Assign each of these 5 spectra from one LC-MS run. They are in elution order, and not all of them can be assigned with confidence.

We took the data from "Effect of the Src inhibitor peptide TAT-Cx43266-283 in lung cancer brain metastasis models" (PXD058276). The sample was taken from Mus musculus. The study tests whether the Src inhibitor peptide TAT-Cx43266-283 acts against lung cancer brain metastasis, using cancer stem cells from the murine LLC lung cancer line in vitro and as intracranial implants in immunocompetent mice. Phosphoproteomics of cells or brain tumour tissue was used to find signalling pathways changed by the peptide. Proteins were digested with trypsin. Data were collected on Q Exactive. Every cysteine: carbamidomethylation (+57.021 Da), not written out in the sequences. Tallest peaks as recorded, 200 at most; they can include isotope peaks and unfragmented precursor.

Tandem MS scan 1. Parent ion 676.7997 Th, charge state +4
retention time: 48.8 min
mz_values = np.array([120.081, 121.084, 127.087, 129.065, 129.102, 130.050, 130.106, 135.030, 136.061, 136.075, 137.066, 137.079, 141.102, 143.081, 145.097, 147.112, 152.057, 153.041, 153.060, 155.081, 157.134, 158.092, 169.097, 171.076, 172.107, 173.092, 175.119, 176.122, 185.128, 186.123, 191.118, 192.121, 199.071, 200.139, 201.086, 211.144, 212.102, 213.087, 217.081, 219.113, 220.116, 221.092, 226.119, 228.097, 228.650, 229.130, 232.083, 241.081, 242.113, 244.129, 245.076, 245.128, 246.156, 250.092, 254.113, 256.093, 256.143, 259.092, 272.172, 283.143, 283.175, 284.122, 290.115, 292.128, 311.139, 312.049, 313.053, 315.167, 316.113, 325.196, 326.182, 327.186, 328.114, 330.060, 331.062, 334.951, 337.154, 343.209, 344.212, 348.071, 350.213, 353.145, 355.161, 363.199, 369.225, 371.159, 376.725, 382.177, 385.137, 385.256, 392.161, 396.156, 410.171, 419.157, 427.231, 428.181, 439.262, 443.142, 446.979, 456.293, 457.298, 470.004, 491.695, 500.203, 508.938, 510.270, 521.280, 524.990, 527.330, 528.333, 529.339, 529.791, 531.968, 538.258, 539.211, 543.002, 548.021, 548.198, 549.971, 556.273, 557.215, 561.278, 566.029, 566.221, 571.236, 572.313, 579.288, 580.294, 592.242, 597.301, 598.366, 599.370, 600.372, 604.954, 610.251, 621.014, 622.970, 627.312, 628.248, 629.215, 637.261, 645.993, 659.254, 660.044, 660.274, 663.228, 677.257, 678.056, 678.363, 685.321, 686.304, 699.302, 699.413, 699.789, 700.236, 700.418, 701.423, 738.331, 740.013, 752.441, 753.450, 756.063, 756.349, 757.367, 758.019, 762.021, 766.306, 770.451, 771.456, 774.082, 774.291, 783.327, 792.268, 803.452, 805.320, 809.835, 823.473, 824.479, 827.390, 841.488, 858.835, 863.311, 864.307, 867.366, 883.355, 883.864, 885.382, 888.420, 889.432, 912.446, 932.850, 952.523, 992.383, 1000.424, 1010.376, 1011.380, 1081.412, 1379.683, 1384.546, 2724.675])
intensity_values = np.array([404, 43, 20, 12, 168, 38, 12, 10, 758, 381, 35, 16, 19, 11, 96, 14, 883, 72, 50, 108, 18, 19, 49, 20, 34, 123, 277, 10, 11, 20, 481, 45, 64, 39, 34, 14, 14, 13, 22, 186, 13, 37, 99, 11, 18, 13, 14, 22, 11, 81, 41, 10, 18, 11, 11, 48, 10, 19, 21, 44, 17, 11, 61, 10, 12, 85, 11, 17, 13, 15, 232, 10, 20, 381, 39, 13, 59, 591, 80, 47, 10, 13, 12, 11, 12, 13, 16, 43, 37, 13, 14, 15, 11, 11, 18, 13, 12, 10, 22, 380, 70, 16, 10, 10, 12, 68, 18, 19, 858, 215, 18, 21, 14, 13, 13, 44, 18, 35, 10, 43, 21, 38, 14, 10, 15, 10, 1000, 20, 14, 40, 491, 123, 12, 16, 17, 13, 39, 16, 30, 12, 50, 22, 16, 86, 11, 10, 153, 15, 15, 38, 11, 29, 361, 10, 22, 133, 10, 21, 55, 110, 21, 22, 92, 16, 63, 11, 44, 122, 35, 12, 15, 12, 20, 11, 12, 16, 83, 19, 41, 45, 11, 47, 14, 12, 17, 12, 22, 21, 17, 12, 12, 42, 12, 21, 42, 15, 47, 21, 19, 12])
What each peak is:
175.119	y1
246.156	y2
343.209	y3
172.107	y3++
456.293	y4
228.650	y4++
527.330	y5
598.366	y6
699.413	y7
350.213	y7++
770.451	y8
841.488	y9
219.113	b2
382.177	b3
158.092	y1-NH3
229.130	y2-NH3
325.196	y3-H2O
326.182	y3-NH3
439.262	y4-NH3
752.441	y8-H2O
376.725	y8-H2O++
823.473	y9-H2O
952.523	y10-H2O
1379.683	y15-H2O
912.446	y19-NH3++
637.261	b6-H3PO4
766.306	b7-H3PO4
1010.376	b9-H3PO4
1081.412	b10-H3PO4
883.355	b17-H3PO4++
191.118	a2
127.087	internal-GP-CO
141.102	internal-PA-CO
143.081	internal-AA
145.097	internal-AT-CO
155.081	internal-GP
157.134	internal-AL-CO
169.097	internal-PA
173.092	internal-AT
185.128	internal-AL
186.123	internal-KG
199.071	internal-SE-H2O
200.139	internal-AK
201.086	internal-EA
211.144	internal-LP
212.102	internal-GPG
217.081	internal-SE
221.092	internal-YG
226.119	internal-AAT-H2O
241.081	internal-EE-H2O
242.113	internal-PGS
244.129	internal-AAT
245.076	internal-ED
259.092	internal-EE
283.143	internal-FY-CO
283.175	internal-KGP
311.139	internal-FY
315.167	internal-AATA
316.113	internal-DEA
371.159	internal-PGSE
571.236	internal-PGSEEA
120.081	imm. F
136.075	imm. Y
121.084	imm. F isotope
137.079	imm. Y isotope
176.122	y1 isotope
192.121	a2 isotope
220.116	b2 isotope
327.186	y3-NH3 isotope
344.212	y3 isotope
457.298	y4 isotope
528.333	y5 isotope
529.339	y5 2nd isotope
599.370	y6 isotope
600.372	y6 2nd isotope
700.418	y7 isotope
701.423	y7 2nd isotope
753.450	y8-H2O isotope
771.456	y8 isotope
824.479	y9-H2O isotope
883.864	b17-H3PO4++ isotope
1011.380	b9-H3PO4 isotope
Peptide call: AFYGS[Phospho]EEDEAKGPGSEEAATAALPAR 0.95

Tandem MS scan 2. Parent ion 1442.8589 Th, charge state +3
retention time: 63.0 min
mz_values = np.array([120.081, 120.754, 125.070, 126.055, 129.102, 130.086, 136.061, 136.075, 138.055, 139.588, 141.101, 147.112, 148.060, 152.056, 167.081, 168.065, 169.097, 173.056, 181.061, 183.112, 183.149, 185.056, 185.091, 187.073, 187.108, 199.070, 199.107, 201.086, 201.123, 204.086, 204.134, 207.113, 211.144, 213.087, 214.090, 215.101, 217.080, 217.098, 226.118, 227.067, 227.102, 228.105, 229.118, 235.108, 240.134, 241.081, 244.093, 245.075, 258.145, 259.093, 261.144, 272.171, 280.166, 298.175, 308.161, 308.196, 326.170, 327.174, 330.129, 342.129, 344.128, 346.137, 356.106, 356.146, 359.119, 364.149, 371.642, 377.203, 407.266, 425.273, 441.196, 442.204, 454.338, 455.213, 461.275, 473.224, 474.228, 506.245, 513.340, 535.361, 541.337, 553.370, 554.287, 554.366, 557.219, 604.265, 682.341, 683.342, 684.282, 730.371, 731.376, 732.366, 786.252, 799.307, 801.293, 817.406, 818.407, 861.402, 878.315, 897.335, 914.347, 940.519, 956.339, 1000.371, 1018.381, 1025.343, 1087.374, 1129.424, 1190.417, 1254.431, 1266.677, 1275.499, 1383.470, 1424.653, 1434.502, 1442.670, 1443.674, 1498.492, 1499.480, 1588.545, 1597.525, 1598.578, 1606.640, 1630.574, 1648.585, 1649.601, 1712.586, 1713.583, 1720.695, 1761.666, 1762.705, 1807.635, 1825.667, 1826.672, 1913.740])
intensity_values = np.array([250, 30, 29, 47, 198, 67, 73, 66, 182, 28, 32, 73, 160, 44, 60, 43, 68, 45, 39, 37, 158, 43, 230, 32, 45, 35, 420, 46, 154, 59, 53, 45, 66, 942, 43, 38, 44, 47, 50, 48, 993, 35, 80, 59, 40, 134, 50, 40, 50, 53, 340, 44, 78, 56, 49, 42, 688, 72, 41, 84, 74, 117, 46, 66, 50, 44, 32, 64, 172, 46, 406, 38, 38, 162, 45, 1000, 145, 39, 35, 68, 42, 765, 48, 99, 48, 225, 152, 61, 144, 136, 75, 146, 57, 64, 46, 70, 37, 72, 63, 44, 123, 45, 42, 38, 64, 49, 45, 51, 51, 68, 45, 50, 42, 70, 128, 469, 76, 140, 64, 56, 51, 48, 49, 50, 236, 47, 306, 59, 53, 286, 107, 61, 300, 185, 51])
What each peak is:
148.060	y1
261.144	y2
473.224	y4
604.265	y5
732.366	y6
861.402	y7
235.108	b2
364.149	b3
878.315	b7
1025.343	b8
1254.431	b11
1383.470	b12
1498.492	b13
1712.586	b15
1825.667	b16
455.213	y4-H2O
1275.499	y11-H3PO4
217.098	b2-H2O
346.137	b3-H2O
1018.381	b9-CH4SO
1190.417	b11-CH4SO
1434.502	b13-CH4SO
1648.585	b15-CH4SO
1761.666	b16-CH4SO
207.113	a2
244.093	internal-DGA
326.170	internal-DLP
330.129	internal-DVD
344.128	internal-MPD
359.119	internal-GGDE
441.196	internal-PEVD
120.081	imm. F
327.174	internal-DLP isotope
474.228	y4 isotope
1649.601	b15-CH4SO isotope
1713.583	b15 isotope
1826.672	b16 isotope
Peptide call: FSEMMDHM[Oxidation]GGDEDVDLPEVDGADDDSQDS[Phospho]DDEKMPDLE 0.80; alternatively FSEMMDHM[Oxidation]GGDEDVDLPEVDGADDDS[Phospho]QDSDDEKMPDLE 0.05

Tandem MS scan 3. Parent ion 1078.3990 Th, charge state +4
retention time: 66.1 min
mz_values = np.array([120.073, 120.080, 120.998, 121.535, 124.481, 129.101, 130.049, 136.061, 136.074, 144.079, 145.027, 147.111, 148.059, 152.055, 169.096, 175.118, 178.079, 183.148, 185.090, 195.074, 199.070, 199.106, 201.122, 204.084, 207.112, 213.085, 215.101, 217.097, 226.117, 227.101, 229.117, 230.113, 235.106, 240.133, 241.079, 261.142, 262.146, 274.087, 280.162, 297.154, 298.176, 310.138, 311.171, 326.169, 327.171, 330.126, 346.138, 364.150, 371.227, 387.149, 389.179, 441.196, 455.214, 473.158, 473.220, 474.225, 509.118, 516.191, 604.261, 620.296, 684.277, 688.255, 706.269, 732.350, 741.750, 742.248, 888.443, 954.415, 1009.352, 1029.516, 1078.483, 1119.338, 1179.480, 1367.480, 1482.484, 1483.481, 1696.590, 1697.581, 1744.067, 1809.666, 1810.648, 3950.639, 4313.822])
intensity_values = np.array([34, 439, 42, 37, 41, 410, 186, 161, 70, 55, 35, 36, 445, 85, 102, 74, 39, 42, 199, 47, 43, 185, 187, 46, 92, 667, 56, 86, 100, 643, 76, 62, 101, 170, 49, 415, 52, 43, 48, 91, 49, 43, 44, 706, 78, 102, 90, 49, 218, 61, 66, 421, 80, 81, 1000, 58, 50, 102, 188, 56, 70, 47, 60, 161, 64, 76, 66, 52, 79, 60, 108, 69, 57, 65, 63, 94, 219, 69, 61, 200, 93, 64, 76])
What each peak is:
148.059	y1
261.142	y2
473.220	y4
604.261	y5
732.350	y6
235.106	b2
364.150	b3
1009.352	b8
1367.480	b12
1482.484	b13
741.750	b13++
1696.590	b15
1809.666	b16
130.049	y1-H2O
455.214	y4-H2O
217.097	b2-H2O
346.138	b3-H2O
207.112	a2
326.169	internal-DLP
330.126	internal-DVD
441.196	internal-PEVD
120.080	imm. F
262.146	y2 isotope
327.171	internal-DLP isotope
474.225	y4 isotope
742.248	b13++ isotope
1483.481	b13 isotope
1697.581	b15 isotope
Peptide call: FSEMMDHMGGDEDVDLPEVDGADDDSQDS[Phospho]DDEKMPDLE 0.60; alternatively FSEMMDHMGGDEDVDLPEVDGADDDS[Phospho]QDSDDEKMPDLE 0.25

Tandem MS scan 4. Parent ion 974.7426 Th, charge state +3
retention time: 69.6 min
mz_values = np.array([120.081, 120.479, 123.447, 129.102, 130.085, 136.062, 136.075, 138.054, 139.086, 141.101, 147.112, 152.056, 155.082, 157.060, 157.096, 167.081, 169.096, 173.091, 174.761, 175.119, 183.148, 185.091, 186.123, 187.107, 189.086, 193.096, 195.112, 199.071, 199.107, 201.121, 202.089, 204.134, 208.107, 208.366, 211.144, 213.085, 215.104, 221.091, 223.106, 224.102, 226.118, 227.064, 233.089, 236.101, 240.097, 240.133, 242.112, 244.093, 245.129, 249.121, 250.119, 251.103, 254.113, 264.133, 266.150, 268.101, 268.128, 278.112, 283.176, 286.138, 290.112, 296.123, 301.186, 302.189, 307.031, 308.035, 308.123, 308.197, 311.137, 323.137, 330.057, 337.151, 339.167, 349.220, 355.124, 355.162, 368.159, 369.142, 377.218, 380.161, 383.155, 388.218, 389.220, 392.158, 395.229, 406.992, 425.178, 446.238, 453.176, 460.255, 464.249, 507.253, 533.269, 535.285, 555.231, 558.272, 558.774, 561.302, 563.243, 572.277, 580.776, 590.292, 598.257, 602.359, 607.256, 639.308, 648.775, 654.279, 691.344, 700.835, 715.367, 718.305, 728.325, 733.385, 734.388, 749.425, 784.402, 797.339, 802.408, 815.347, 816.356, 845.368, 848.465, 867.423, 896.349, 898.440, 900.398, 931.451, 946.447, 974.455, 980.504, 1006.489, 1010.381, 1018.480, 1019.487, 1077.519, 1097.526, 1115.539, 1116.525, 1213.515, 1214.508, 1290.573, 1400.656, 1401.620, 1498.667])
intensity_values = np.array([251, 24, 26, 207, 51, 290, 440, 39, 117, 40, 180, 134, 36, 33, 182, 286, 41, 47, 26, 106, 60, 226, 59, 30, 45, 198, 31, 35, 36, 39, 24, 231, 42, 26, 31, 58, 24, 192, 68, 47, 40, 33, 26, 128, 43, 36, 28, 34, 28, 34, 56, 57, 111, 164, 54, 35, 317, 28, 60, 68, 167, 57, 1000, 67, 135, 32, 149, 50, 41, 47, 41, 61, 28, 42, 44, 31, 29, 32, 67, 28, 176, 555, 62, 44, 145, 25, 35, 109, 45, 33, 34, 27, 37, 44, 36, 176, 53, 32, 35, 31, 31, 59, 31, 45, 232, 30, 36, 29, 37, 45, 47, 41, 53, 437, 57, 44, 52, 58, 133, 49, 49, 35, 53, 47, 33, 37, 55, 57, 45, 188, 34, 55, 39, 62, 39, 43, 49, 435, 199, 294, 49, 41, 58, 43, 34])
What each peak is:
147.112	y1
204.134	y2
301.186	y3
388.218	y4
535.285	y5
733.385	y7
1213.515	y11
607.256	y11++
221.091	b2
308.123	b3
129.102	y1-H2O
130.085	y1-NH3
186.123	y2-H2O
187.107	y2-NH3
283.176	y3-H2O
715.367	y7-H2O
802.408	y8-H3PO4
931.451	y9-H3PO4
1018.480	y10-H3PO4
1115.539	y11-H3PO4
558.272	y11-H3PO4++
598.257	y11-H2O++
648.775	y12-H2O++
1400.656	y14-H3PO4
700.835	y14-H3PO4++
290.112	b3-H2O
453.176	b4-H2O
193.096	a2
155.082	internal-PG
157.096	internal-SP-CO
167.081	internal-SP-H2O
183.148	internal-PL-CO
185.091	internal-SP
189.086	internal-ST
195.112	internal-PP
199.107	internal-TP
211.144	internal-PL
223.106	internal-YS-CO
224.102	internal-SPG-H2O
233.089	internal-YS-H2O
242.112	internal-SPG
249.121	internal-FT
251.103	internal-YS
268.128	internal-PST-H2O
286.138	internal-PST
308.197	internal-PPL
311.137	internal-YF
395.229	internal-SPPL
120.081	imm. F
136.075	imm. Y
302.189	y3 isotope
389.220	y4 isotope
558.774	y11-H3PO4++ isotope
734.388	y7 isotope
1019.487	y10-H3PO4 isotope
Peptide call: GYSYFTGSSPPLS[Phospho]PSTPSES[Phospho]PTFSPGK 0.35; alternatively GYSYFTGSS[Phospho]PPLSPSTPSES[Phospho]PTFSPGK 0.35; alternatively GYSYFTGS[Phospho]SPPLSPSTPSES[Phospho]PTFSPGK 0.15; alternatively GYSYFT[Phospho]GSSPPLSPSTPSES[Phospho]PTFSPGK 0.10

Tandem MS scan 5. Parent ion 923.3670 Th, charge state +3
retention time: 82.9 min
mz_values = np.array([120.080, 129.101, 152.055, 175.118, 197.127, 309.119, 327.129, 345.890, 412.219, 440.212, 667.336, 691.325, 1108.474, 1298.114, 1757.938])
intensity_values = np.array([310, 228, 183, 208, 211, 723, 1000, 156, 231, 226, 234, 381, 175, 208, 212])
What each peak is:
691.325	y7
327.129	b3
440.212	b4
667.336	b6
129.101	y1-H2O
309.119	b3-H2O
412.219	a4
120.080	imm. F
Peptide call: [Gln->pyro-Glu]-QSQIQVFEDGADTTS[Phospho]PET[Phospho]PDSSASK 0.35; alternatively [Gln->pyro-Glu]-QSQIQVFEDGADTT[Phospho]S[Phospho]PETPDSSASK 0.10; alternatively [Gln->pyro-Glu]-QSQIQVFEDGADT[Phospho]TS[Phospho]PETPDSSASK 0.05; alternatively [Gln->pyro-Glu]-QSQIQVFEDGADTT[Phospho]SPET[Phospho]PDSSASK 0.05; alternatively something unlisted 0.45